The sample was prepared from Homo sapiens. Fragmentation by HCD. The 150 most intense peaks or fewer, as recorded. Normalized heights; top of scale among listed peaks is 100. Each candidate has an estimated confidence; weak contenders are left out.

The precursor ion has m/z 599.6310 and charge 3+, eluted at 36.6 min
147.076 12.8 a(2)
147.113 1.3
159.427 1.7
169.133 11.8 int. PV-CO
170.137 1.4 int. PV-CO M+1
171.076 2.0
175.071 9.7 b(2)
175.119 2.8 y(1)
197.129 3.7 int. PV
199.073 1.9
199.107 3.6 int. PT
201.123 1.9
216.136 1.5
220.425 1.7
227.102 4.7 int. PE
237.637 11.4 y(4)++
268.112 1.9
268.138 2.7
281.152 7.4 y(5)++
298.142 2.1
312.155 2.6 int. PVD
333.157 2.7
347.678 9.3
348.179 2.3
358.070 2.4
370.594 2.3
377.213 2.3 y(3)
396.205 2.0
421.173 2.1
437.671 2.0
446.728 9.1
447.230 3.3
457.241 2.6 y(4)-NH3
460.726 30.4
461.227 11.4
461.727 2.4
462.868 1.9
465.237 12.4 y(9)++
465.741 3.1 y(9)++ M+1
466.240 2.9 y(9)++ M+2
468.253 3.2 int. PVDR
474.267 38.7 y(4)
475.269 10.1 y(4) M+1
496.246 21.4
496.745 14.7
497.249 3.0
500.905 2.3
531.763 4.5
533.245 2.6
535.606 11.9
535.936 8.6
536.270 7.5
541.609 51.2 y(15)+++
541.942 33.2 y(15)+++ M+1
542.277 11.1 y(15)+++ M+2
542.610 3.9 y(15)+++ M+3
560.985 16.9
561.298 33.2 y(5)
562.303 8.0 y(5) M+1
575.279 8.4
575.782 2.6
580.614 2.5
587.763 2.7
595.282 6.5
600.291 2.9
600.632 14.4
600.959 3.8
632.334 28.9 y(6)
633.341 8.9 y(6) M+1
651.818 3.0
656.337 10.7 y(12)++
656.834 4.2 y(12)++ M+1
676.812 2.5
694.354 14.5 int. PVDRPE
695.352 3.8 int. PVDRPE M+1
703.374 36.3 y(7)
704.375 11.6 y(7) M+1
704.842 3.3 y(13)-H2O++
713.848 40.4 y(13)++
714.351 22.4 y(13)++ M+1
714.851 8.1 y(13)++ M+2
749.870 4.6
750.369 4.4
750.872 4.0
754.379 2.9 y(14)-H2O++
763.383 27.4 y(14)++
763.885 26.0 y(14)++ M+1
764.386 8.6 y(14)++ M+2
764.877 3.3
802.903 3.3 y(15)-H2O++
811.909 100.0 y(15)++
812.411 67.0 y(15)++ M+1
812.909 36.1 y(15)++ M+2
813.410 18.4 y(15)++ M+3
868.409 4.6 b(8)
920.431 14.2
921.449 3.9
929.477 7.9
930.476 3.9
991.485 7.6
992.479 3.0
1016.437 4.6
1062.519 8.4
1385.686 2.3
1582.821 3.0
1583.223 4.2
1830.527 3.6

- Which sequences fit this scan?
  SSPVDRPEPEAASPTTR, probability 0.99